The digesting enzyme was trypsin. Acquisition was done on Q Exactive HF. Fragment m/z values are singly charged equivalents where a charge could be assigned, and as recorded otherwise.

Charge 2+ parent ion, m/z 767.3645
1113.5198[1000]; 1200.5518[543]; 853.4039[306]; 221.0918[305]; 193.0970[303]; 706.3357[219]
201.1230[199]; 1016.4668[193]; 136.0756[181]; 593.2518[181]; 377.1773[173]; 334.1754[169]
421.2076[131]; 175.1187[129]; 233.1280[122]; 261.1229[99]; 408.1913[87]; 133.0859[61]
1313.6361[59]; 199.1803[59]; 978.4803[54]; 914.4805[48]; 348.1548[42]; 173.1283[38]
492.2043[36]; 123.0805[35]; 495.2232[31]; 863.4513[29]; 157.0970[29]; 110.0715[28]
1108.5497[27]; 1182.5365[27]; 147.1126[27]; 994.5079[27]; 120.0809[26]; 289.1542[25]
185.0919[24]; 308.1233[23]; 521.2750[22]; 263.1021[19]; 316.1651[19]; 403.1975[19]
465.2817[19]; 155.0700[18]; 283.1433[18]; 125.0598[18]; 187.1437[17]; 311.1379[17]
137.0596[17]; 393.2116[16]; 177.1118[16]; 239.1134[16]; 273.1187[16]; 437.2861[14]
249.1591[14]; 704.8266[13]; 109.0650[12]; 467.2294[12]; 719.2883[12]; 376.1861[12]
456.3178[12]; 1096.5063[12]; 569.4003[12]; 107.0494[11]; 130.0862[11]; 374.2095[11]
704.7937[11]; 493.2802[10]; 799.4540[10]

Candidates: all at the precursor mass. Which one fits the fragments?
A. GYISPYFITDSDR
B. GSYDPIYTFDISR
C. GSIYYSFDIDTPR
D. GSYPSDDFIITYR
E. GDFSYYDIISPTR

A
Series b and y, matched ions: 13 for A, 2 for B, 3 for C, 3 for D and 1 for E.

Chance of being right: 99%
Peak identities: {"y9": 1113.5198, "y10": 1200.5518, "y7": 853.4039, "b2": 221.0918, "a2": 193.0970, "y6": 706.3357, "int. IS": 201.1230, "y8": 1016.4668, "immonium Y": 136.0756, "y5": 593.2518, "y3": 377.1773, "b3": 334.1754, "b4": 421.2076, "y1": 175.1187, "int. PY-CO": 233.1280, "int. PY": 261.1229, "int. PYF": 408.1913, "y11": 1313.6361, "int. SPY": 348.1548, "int. IS-CO": 173.1283, "y4": 492.2043, "int. SPYF": 495.2232, "int. SP-CO": 157.0970, "y10-H2O": 1182.5365, "immonium F": 120.0809, "int. SP": 185.0919, "int. PYFI": 521.2750, "b3-H2O": 316.1651, "b4-H2O": 403.1975, "int. YF-CO": 283.1433, "int. YF": 311.1379, "a4": 393.2116, "y2-NH3": 273.1187}